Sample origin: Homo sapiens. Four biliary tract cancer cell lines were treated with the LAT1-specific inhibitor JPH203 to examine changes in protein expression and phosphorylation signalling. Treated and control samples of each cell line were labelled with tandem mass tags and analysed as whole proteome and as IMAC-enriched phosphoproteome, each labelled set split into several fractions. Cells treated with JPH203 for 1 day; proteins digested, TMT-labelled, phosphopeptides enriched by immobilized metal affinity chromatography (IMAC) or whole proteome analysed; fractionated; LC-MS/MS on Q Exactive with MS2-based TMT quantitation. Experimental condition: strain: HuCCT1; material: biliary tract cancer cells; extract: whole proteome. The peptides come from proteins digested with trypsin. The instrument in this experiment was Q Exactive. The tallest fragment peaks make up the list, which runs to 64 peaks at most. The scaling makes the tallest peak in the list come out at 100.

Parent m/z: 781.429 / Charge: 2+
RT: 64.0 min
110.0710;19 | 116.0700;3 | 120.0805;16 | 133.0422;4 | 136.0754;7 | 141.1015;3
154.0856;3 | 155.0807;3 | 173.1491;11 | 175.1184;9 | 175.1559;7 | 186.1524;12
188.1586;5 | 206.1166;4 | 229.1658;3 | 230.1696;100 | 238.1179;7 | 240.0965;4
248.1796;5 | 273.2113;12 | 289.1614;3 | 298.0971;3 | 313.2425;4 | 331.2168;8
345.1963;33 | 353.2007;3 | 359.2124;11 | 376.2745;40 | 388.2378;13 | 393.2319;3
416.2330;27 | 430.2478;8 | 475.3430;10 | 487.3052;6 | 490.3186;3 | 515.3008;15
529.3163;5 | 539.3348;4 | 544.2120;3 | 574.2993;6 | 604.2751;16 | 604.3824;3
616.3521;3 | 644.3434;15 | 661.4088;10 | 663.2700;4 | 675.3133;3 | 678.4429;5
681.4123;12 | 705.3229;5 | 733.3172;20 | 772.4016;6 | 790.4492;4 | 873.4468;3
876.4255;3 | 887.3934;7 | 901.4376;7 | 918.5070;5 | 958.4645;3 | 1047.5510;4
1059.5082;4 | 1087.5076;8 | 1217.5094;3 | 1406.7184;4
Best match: (+229.16)-DAVEQQ(+0.98)GEVK(+229.16) - very strong
PTMs: a TMT 6/10/11-plex tag on the N-terminus, deamidation on Q6 and a TMT 6/10/11-plex tag on K10
Monoisotopic mass: 1560.8401 Da
Explained intensity: 53%
Protein: Cell growth-regulating nucleolar protein (LYAR, Q9NX58)
Location: 176-185
Precursor neutral mass: 1560.843 Da
Matched peaks:
110.0710;19 [none] | 116.0700;3 [none] | 120.0805;16 [none] | 133.0422;4 [none] | 136.0754;7 [none] | 141.1015;3 [none]
154.0856;3 [none] | 155.0807;3 [none] | 173.1491;11 [none] | 175.1184;9 [none] | 175.1559;7 [none] | 186.1524;12 [none]
188.1586;5 [none] | 206.1166;4 [none] | 229.1658;3 [none] | 230.1696;100 [intact tag] | 238.1179;7 [none] | 240.0965;4 [none]
248.1796;5 [none] | 273.2113;12 [none] | 289.1614;3 [none] | 298.0971;3 [none] | 313.2425;4 [none] | 331.2168;8 [none]
345.1963;33 [b1] | 353.2007;3 [none] | 359.2124;11 [none] | 376.2745;40 [y1] | 388.2378;13 [a2] | 393.2319;3 [none]
416.2330;27 [b2] | 430.2478;8 [none] | 475.3430;10 [y2] | 487.3052;6 [a3] | 490.3186;3 [none] | 515.3008;15 [b3]
529.3163;5 [none] | 539.3348;4 [none] | 544.2120;3 [none] | 574.2993;6 [none] | 604.2751;16 [none] | 604.3824;3 [y3]
616.3521;3 [a4] | 644.3434;15 [b4] | 661.4088;10 [y4] | 663.2700;4 [none] | 675.3133;3 [none] | 678.4429;5 [none]
681.4123;12 [none] | 705.3229;5 [none] | 733.3172;20 [none] | 772.4016;6 [b5] | 790.4492;4 [y5] | 873.4468;3 [a6]
876.4255;3 [none] | 887.3934;7 [none] | 901.4376;7 [b6] | 918.5070;5 [y6] | 958.4645;3 [b7] | 1047.5510;4 [y7]
1059.5082;4 [a8] | 1087.5076;8 [b8] | 1217.5094;3 [none] | 1406.7184;4 [none]